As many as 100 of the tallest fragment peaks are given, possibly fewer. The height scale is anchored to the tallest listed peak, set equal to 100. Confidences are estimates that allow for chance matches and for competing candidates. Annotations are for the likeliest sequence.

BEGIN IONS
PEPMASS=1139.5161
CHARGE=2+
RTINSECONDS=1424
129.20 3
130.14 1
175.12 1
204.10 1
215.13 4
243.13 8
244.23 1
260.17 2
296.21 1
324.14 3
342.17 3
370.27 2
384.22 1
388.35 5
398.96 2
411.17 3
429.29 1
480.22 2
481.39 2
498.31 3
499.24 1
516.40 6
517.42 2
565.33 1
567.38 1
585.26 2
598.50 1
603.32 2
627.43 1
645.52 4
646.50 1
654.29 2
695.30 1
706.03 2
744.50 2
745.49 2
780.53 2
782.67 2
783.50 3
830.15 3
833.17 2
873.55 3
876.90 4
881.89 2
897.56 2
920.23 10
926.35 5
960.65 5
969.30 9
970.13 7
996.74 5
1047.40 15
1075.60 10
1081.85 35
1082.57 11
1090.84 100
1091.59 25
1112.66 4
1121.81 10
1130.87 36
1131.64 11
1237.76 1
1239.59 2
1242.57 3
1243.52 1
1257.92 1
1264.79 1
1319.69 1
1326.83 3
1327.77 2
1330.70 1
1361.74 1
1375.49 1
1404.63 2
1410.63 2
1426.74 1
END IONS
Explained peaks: 260.17 y_2 +LK; 388.35 y_3 +K; 516.40 y_4 +K; 645.52 y_5 +E; 744.50 y_6 +V; 873.55 y_7 +E; 960.65 y_8 +S; 1075.60 y_9 +D; 1242.57 y_10 +S[Phospho]; 243.13 b_2 +EL; 342.17 b_3 +V; 129.20 y_1-H2O; 876.90 y_17-H3PO4++; 920.23 y_18-H3PO4++; 324.14 b_3-H2O; 411.17 b_4-H2O; 498.31 b_5-H2O; 215.13 a_2; 969.30 y_18++ or y_19-H3PO4++; 1090.84 prec-H3PO4++; 1130.87 prec-H2O++; 517.42 y_4 isotope; 646.50 y_5 isotope; 1243.52 y_10 isotope
Call: ELVSSSSSGSDS[Phospho]DSEVEKKLK
Posterior probability: 0.55
Alternative assignments: ELVSSSSS[Phospho]GSDSDSEVEKKLK, 0.15; ELVSSSSSGS[Phospho]DSDSEVEKKLK, 0.10; ELVSSSS[Phospho]SGSDSDSEVEKKLK, 0.10
These differ only in where the modification sits.
Protein's organism: Mus musculus

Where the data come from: Source species: Mus musculus. Experimental condition: strain: TX1072 female embryonic stem cell line or derived clone; material: embryonic stem cell nuclear extract; extract: anti-FLAG immunoprecipitation, on-bead digest. The protease used was trypsin. These are HCD spectra acquired on Orbitrap Fusion. Fragment m/z values are accurate only to about 0.5.